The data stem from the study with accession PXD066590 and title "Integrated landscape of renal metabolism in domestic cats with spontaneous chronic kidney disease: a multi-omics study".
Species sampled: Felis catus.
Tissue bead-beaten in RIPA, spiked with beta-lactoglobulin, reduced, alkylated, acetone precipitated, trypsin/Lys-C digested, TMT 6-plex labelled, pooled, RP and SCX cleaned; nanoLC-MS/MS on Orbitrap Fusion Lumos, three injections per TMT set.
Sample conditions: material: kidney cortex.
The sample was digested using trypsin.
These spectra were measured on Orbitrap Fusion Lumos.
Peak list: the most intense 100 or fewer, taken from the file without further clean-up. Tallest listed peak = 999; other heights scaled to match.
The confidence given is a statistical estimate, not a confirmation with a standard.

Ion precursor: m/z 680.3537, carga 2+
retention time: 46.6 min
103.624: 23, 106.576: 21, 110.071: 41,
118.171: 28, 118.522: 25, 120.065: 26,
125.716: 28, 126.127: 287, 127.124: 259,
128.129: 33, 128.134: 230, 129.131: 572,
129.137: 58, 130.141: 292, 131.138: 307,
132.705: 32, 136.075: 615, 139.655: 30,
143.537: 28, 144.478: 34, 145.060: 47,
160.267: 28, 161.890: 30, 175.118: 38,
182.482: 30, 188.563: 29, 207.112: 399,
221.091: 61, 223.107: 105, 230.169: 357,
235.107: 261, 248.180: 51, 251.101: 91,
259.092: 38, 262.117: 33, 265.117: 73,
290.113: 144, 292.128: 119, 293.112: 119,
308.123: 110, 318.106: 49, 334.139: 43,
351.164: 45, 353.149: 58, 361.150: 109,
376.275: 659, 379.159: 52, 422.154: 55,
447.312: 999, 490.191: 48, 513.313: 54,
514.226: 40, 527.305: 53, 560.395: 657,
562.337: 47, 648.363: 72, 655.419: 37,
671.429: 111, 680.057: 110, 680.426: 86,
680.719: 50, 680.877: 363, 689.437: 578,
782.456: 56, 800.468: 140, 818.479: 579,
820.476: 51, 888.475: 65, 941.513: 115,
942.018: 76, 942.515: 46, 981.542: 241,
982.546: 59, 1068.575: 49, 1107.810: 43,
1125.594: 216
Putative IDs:
#1 AYGSYEELAK(+229.16)	99%
Modified residues: a TMT 6/10/11-plex tag on K10 | Theoretical neutral mass: 1358.6921 Da | Mass error: +0.6 ppm | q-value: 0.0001 | From protein: Trans-1,2-dihydrobenzene-1,2-diol dehydrogenase (BAX, A0ABI7Y9R1) | Residues: 54-63 | Measured neutral mass: 1358.693 Da
What each peak is: {"126.127": "tag reporter", "127.124": "tag reporter", "128.129": "tag reporter", "128.134": "tag reporter", "129.131": "tag reporter", "129.137": "tag reporter", "130.141": "tag reporter", "131.138": "tag reporter", "136.075": "Y immonium", "145.060": "int. GS", "207.112": "a2", "221.091": "int. YG", "223.107": "int. SY-CO", "230.169": "tag ion", "235.107": "b2", "251.101": "int. SY", "259.092": "int. EE", "265.117": "int. YE-CO", "290.113": "int. YGS-H2O", "292.128": "b3", "293.112": "int. YE", "308.123": "int. YGS", "351.164": "a4", "361.150": "b4-H2O", "376.275": "y1", "379.159": "b4", "422.154": "int. YEE", "447.312": "y2", "560.395": "y3", "671.429": "y4-H2O", "689.437": "y4", "800.468": "y5-H2O", "818.479": "y5", "981.542": "y6", "982.546": "y6 13C", "1068.575": "y7", "1125.594": "y8"}